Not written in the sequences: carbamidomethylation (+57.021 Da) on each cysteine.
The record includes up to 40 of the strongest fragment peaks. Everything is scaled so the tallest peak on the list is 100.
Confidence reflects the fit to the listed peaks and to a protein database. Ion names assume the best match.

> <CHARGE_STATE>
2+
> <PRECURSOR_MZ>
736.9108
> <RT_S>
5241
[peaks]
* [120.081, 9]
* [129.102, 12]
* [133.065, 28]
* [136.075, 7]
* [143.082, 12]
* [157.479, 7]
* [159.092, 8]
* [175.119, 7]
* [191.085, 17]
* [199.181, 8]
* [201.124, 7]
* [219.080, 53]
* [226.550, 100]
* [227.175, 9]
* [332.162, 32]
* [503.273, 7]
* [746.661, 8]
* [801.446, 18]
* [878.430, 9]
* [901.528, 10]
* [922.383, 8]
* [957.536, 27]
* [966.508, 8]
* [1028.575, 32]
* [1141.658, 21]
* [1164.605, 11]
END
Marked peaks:
- y(1)-H2O, 129.102
- a(2), 191.085
- int. IL-CO, 199.181
- b(2), 219.080
- int. IL, 227.175
- b(3), 332.162
- y(8), 801.446
- y(10), 957.536
- y(11), 1028.575
- y(12), 1141.658
Match: SMILAGVNALADAVK
Est. probability: 90%
Calculated monoisotopic mass: 1471.8069 Da
Precursor mass error: +0.1 ppm
Matched intensity: 48%
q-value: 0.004
Order taken from the database: S1-M2, G6-V7, N8-K15

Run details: Conditions of this sample: material: tomb wall material. The peptides result from digestion with trypsin. Acquired on Orbitrap Exploris 480 with HCD.